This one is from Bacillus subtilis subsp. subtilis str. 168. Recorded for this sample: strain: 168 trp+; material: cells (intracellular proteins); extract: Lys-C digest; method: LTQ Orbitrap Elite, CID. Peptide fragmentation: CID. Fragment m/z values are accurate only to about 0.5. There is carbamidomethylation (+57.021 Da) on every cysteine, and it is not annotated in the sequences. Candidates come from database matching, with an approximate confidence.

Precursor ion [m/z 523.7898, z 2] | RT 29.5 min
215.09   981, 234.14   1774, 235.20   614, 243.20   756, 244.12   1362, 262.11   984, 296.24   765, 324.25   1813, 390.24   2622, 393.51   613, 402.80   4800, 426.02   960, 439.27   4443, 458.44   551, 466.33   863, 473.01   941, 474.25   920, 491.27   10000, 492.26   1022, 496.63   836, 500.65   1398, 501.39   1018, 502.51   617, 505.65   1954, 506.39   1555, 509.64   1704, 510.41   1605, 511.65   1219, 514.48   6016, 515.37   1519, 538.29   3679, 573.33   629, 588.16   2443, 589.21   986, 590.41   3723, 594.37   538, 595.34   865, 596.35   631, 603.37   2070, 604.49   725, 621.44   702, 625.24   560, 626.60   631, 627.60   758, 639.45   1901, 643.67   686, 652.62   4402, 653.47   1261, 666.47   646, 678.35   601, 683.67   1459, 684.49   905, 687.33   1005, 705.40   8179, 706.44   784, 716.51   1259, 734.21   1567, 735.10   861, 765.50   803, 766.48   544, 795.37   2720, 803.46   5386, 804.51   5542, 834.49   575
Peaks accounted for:
234.14	y2
390.24	y4
491.27	y5
590.41	y6
705.40	y7
804.51	y8
402.80	y8++
243.20	b2
573.33	y6-NH3
687.33	y7-H2O
324.25	b3-H2O
439.27	b4-H2O
538.29	b5-H2O
795.37	b8-H2O
215.09	a2
514.48	precursor-H2O++
492.26	y5 isotope
706.44	y7 isotope
Top hit: EIVDVTGVSK
Match probability: 99%
Monoisotopic mass: 1045.5655 Da | Mass error: -0.5 ppm | Intensity explained: 52% | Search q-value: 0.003 | Organism: Bacillus subtilis | Observed mass: 1045.565 Da | Peptide ends: one end was not made by the enzyme | Stretches of unproven order: E1-I2, G7-V8, S9-K10